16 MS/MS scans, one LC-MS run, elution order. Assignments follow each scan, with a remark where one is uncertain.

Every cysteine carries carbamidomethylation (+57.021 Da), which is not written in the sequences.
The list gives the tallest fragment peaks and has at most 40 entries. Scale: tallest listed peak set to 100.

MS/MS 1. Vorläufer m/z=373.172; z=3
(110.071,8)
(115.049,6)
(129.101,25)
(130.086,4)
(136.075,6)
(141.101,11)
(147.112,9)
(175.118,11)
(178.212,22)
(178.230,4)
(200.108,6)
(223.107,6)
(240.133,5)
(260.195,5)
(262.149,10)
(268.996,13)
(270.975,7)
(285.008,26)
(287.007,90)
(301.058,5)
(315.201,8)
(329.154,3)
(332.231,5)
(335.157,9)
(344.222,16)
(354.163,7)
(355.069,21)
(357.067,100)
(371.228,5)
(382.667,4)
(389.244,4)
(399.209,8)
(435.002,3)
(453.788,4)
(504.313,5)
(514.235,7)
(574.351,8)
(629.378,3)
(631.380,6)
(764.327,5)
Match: (pyro)-QK(gg)SYDHSR
Match confidence: 90%
Elemental formula: C46H68N16O17
Bond coverage: 5 of 7
Observed mass: 1116.494 Da
Fragment annotation: H immonium 110.071, Y immonium 136.075, y1 175.118, y3^2 200.108, y2 262.149, y6^2 382.667, y3 399.209, y4 514.235, y6 764.327

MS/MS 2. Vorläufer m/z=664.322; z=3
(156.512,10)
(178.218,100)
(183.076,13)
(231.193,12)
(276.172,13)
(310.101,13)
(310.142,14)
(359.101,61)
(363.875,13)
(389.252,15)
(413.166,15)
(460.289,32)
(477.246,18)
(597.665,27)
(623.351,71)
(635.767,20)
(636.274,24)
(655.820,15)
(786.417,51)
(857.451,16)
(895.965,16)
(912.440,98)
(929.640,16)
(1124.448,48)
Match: EAETFKEQGNAYYAK(gg)K
Match confidence: 85%
Also possible: another sequence or form, probability 15%
Elemental formula: C88H131N23O30
Bond coverage: 5 of 15
Observed mass: 1989.944 Da
Fragment annotation: b2-H2O 183.076, y2 389.252, b4-H2O 413.166, y3 460.289, int. YAK(gg) 477.246, y4 623.351, y5 786.417, y6 857.451

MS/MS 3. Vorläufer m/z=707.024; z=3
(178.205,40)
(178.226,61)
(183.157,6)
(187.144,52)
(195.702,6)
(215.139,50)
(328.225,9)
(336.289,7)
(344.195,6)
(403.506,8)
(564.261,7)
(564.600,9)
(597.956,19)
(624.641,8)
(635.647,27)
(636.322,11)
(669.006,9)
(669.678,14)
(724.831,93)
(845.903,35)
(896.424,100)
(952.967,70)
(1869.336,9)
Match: TLITK(gg)GCQAEADRAEVSR
Match confidence: 60%
Also possible: another sequence or form, probability 40%
Observed mass: 2118.050 Da
Fragment annotation: a2 187.144, b2 215.139, b3 328.225, y3-NH3 344.195, y15^3 597.956, y16^3 635.647, y13^2 724.831, y14^2 845.903, y15^2 896.424, y16^2 952.967

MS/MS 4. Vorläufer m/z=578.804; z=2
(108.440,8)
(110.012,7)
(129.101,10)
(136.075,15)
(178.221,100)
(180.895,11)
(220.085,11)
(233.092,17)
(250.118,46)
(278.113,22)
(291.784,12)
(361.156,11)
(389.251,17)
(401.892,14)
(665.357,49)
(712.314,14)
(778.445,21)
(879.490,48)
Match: NYTIFEK(gg)K
Match confidence: 95%
Elemental formula: C53H81N13O16
Bond coverage: 4 of 7
Observed mass: 1155.593 Da
Fragment annotation: y1-H2O 129.101, Y immonium 136.075, a2 250.118, b2 278.113, b3-H2O 361.156, y2 389.251, y4 665.357, y5 778.445, y6 879.490

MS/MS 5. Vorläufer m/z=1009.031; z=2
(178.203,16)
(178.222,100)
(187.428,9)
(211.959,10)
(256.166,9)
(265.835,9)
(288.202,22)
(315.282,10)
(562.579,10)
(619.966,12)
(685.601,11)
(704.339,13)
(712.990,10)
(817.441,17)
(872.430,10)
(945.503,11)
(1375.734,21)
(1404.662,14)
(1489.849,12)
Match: AALESGISTK(gg)QLTEADLR
Match confidence: 90%
Elemental formula: C84H145N25O32
Bond coverage: 5 of 17
Observed mass: 2016.047 Da
Fragment annotation: b3 256.166, y2 288.202, y7 817.441, y8 945.503, y11 1375.734

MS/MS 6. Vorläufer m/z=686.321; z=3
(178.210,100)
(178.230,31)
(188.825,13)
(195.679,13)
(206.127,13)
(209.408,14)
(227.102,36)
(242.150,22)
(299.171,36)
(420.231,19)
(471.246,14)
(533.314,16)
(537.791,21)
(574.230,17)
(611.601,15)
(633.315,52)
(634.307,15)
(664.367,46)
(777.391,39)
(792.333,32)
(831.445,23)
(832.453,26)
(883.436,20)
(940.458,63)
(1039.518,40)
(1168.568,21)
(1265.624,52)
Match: LGCQDAFPEVYDK(gg)ICK
Match confidence: 90%
Elemental formula: C89H137N23O29S2
Bond coverage: 7 of 15
Observed mass: 2055.941 Da
Fragment annotation: int. PE 227.102, y3 420.231, b5 574.230, y9^2 633.315, y5 777.391, b7 792.333, y6 940.458, y7 1039.518, y8 1168.568, y9 1265.624

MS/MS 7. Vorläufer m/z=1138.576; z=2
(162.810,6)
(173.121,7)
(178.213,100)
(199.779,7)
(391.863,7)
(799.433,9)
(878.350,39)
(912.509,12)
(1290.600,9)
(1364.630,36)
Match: LK(gg)AGDTVIPLYIPQCGECK
Match confidence: 60%
Also possible: another sequence or form, probability 40%
Observed mass: 2275.137 Da
Fragment annotation: b7 799.433, y7 878.350, b8 912.509, y11 1364.630

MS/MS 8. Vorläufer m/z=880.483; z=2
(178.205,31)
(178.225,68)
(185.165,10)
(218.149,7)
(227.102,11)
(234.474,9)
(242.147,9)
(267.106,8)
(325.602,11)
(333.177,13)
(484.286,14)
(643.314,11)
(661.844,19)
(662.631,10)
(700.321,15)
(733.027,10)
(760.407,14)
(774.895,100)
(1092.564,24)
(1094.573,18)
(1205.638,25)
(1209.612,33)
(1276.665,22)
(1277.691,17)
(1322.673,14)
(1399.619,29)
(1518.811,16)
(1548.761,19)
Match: LQK(gg)ALEDAFLAIDAK
Match confidence: 90%
Elemental formula: C79H130N20O25
Bond coverage: 6 of 14
Observed mass: 1758.951 Da
Fragment annotation: y2 218.149, b2 242.147, y3 333.177, b3 484.286, y10 1092.564, y11 1205.638, y12 1276.665, y13 1518.811

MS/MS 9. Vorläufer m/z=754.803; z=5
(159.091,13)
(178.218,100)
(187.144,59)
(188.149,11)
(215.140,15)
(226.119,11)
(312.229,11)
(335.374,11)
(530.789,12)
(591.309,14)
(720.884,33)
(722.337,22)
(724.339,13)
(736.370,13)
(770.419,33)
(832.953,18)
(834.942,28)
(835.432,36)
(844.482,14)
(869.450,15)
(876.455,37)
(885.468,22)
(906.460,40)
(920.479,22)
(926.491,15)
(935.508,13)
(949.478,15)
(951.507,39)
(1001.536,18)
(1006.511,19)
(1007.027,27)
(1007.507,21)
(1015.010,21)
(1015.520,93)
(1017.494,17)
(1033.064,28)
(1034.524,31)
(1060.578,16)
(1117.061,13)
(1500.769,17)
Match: FGGGQAK(gg)TSPKPAVVETVTTAKPQQIQALMDEVTK
Match confidence: 55%
Also possible: FGGGQAKTSPK(gg)PAVVETVTTAKPQQIQALMDEVTK, probability 30%
The peaks do not settle the modification site.
Observed mass: 3768.979 Da
Fragment annotation for the leading candidate: y5 591.309, b14^2 720.884, y6 722.337, b15^2 770.419, b16^2 834.942, y7 835.432, b17-H2O^2 876.455, b17^2 885.468, y8 906.460, b18-NH3^2 926.491, y17^2 951.507, y9-NH3 1017.494, y9 1034.524, b30^3 1060.578, y13 1500.769

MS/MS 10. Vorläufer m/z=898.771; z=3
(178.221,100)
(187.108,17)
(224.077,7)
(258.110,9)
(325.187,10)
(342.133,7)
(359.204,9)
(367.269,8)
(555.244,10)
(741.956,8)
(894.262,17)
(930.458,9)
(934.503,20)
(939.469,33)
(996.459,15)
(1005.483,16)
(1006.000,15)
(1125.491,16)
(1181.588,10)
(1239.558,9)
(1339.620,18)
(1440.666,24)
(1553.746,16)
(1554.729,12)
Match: DVQETLMPQVLTTLEEDSK(gg)M(ox)TR
Match confidence: 90%
Elemental formula: C111H188N30O43S2
Bond coverage: 5 of 21
Observed mass: 2693.291 Da
Fragment annotation: a2 187.108, int. PQV 325.187, y3-CH4SO 359.204, b5-H2O 555.244, y15-H2O^2 930.458, y15^2 939.469, y8 1125.491, y10 1339.620, y11 1440.666, y12 1553.746

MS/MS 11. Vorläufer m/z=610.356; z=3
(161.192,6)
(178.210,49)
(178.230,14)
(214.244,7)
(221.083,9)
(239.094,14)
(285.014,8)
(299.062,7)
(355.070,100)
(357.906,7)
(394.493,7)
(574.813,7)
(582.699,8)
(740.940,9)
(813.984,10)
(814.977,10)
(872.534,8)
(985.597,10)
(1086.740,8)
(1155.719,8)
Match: TTFPNLGLLLEK(gg)LQK
Match confidence: 65%
Also possible: TTFPNLGLLLEKLQK(gg), probability 20%
The peaks do not settle the modification site.
Observed mass: 1828.046 Da
Fragment annotation for the leading candidate: y13^2 813.984, y6 872.534, y7 985.597, y9 1155.719

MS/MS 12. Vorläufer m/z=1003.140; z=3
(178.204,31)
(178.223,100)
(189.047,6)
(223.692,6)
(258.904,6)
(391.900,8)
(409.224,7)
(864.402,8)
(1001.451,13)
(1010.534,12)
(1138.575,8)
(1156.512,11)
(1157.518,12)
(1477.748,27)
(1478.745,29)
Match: FPLM(ox)LDMYELCTPELQEK(gg)MVSFR
Match confidence: 30%
Also possible: FPLMLDM(ox)YELCTPELQEK(gg)MVSFR, probability 30%; another sequence or form, probability 40%
The peaks do not settle the modification site.
Observed mass: 3006.398 Da
Fragment annotation for the leading candidate: y3 409.224, b7 864.402, y7 1010.534, y8 1138.575, b9 1156.512, b9 M+1 1157.518, y11 1477.748, y11 M+1 1478.745

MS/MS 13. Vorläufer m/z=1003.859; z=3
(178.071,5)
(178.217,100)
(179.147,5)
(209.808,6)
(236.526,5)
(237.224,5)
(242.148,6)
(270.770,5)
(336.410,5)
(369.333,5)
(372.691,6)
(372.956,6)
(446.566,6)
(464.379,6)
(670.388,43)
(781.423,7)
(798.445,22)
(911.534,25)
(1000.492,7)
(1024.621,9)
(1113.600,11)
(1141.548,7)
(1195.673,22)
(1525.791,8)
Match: VADK(gg)TGSINISVWDDVGNLIQPGDIIR
Match confidence: 90%
Elemental formula: C131H213N37O44
Bond coverage: 7 of 26
Observed mass: 3008.555 Da
Fragment annotation: int. IQ 242.148, y6 670.388, y7-NH3 781.423, y7 798.445, y8 911.534, b9 1000.492, y9 1024.621, b10 1113.600, y11 1195.673

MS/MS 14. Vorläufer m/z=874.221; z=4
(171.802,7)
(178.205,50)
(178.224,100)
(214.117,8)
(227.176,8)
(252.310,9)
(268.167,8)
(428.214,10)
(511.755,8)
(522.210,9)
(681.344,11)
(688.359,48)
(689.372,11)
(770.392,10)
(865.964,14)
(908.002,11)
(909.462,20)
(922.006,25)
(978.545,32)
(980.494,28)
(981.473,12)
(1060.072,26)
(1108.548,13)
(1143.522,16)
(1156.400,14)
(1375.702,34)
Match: AGAEVVK(gg)QVEHPLLSGLLYPGLQALDEEYLK
Match confidence: 90%
Elemental formula: C159H253N39O49
Bond coverage: 8 of 30
Observed mass: 3492.855 Da
Fragment annotation: int. LL 227.176, int. PGL 268.167, b5 428.214, y5 681.344, y12^2 688.359, y7 909.462, b17^2 922.006, b18^2 978.545, y8 980.494, b19^2 1060.072, y9 1108.548, y12 1375.702

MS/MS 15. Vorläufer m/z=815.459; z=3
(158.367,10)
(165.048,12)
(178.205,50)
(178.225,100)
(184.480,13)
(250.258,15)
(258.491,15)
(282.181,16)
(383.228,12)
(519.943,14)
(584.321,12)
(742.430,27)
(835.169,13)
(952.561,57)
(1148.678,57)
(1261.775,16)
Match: VSITFDPFLYLPVPLPQK(gg)QK
Match confidence: 60%
Also possible: another sequence or form, probability 40%
Observed mass: 2443.355 Da
Fragment annotation: b3-H2O 282.181, b4-H2O 383.228, y5 742.430, y7 952.561, y9 1148.678, y10 1261.775

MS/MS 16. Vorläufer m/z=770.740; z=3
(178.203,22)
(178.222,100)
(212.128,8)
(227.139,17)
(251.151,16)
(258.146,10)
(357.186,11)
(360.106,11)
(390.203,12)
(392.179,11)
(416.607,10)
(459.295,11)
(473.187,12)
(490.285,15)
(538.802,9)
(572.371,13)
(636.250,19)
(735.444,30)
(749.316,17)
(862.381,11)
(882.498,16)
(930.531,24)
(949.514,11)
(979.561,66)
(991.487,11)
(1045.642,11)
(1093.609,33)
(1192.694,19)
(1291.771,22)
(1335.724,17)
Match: (ac)-ALYDEDLLK(gg)NPFYLALQK
Match confidence: 99%
Elemental formula: C108H164N24O32
Bond coverage: 10 of 17
Observed mass: 2309.198 Da
Fragment annotation: b2 227.139, y2-NH3 258.146, int. K(gg)N 357.186, int. DED 360.106, b3 390.203, int. LYD 392.179, y4 459.295, int. DEDL 473.187, y8^2 490.285, y9-NH3^2 538.802, y5 572.371, y6 735.444, b7 862.381, y7 882.498, y8 979.561, y9 1093.609, y10 1335.724

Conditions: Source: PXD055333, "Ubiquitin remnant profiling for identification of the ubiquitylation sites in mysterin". Sample species: Homo sapiens. Sample conditions: strain: HEK293T; material: cells; genotype: mysterin RING finger mutant (H4014N) overexpression; extract: K-ε-GG ubiquitin remnant peptide enrichment. The enzyme used for digestion was trypsin. MS/MS on Orbitrap Fusion Lumos, fragmentation by HCD.